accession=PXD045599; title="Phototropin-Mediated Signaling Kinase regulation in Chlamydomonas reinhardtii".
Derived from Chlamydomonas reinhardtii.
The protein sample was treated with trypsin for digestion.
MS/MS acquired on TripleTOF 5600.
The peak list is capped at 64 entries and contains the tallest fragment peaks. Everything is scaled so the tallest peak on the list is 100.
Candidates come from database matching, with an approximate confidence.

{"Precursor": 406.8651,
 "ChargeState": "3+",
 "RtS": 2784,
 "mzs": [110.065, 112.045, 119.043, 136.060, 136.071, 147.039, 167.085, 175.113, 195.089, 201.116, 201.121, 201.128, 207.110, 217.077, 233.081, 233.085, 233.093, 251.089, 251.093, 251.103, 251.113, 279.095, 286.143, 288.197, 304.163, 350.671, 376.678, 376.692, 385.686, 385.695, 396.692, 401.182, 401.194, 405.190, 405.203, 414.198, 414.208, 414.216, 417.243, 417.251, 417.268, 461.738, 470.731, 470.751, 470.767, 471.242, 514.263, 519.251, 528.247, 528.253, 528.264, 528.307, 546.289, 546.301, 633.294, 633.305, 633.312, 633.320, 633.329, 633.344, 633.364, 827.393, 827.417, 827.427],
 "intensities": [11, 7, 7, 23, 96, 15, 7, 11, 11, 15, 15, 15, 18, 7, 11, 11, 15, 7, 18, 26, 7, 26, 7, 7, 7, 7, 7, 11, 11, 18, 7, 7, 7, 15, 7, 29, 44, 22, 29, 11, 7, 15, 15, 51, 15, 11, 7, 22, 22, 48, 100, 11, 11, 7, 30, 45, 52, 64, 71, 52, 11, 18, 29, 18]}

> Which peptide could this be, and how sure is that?
YDIGHSEIER, 0.99

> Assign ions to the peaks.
{"a2": 251.103, "b2": 279.095, "y2": 304.163, "y6-H2O²⁺": 376.692, "y6²⁺": 385.695, "p-NH3³⁺": 401.182, "y7-H2O²⁺": 405.203, "y7²⁺": 414.208, "y3": 417.243, "y8-H2O²⁺": 461.738, "y8²⁺": 470.751, "y9-H2O²⁺": 519.251, "y9²⁺": 528.264, "y4": 546.289, "y5": 633.320, "y7": 827.393}

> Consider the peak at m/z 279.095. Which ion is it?
mz=279.095; ion=b2; description=the first 2 residues (YD), charge 1+

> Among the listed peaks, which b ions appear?
b2.